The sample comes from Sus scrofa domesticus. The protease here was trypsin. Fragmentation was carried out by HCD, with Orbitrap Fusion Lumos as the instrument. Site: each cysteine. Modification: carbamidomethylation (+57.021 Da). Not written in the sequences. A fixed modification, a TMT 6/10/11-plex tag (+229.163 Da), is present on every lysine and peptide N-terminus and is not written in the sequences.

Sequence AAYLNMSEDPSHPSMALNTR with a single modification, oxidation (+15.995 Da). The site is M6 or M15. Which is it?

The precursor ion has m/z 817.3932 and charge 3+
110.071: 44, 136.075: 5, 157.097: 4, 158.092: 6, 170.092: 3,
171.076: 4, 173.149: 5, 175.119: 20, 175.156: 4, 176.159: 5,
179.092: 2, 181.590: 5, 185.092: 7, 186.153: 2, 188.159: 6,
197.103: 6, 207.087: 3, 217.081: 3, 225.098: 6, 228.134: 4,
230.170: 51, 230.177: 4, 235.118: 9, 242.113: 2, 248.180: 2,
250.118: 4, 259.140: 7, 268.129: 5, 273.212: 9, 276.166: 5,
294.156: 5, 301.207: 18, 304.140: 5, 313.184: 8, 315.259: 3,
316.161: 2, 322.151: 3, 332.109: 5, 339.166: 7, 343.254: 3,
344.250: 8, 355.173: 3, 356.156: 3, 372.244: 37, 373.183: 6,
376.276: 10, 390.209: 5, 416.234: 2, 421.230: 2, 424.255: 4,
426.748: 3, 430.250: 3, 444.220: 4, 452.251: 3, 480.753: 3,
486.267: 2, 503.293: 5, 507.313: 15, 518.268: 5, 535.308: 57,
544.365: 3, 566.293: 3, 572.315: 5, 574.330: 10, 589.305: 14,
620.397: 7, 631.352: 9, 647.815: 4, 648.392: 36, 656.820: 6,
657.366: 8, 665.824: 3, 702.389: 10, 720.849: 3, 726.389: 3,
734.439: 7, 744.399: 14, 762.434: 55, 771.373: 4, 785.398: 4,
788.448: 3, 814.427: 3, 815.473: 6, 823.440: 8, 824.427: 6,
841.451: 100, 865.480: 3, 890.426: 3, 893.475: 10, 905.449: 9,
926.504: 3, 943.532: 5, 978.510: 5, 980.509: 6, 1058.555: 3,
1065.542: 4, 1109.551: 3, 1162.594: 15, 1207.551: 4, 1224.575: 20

b6 at 893.475, y8 at 905.449 and b9 at 1224.575 can be explained by M15 but not by M6. Site assignment: M15 (AAYLNMSEDPSHPSM(ox)ALNTR).

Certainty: firm
Annotated peaks: 110.071: imm H; 136.075: imm Y; 157.097: int PS-CO; 158.092: y1-NH3; 175.119: y1; 185.092: int PS; 197.103: int SH-CO; 207.087: int SH-H2O; 217.081: int SE; 225.098: int SH; 228.134: int LN; 230.170: tag ion; 235.118: int HP; 259.140: y2-NH3; 273.212: a1; 276.166: y2; 301.207: b1; 304.140: int PSH-H2O; 322.151: int PSH; 332.109: int SED; 344.250: a2; 372.244: b2; 373.183: y3-NH3; 390.209: y3; 444.220: y8-H2O 2+; 486.267: y4-NH3; 503.293: y4; 507.313: a3; 535.308: b3; 574.330: y5; 620.397: a4; 648.392: b4; 657.366: y6-CH4SO; 734.439: a5; 744.399: y7-CH4SO; 762.434: b5; 841.451: y8-CH4SO; 865.480: a6; 893.475: b6; 905.449: y8; 978.510: y9-CH4SO; 980.509: b7; 1065.542: y10-CH4SO; 1109.551: b8; 1162.594: y11-CH4SO; 1207.551: b9-NH3; 1224.575: b9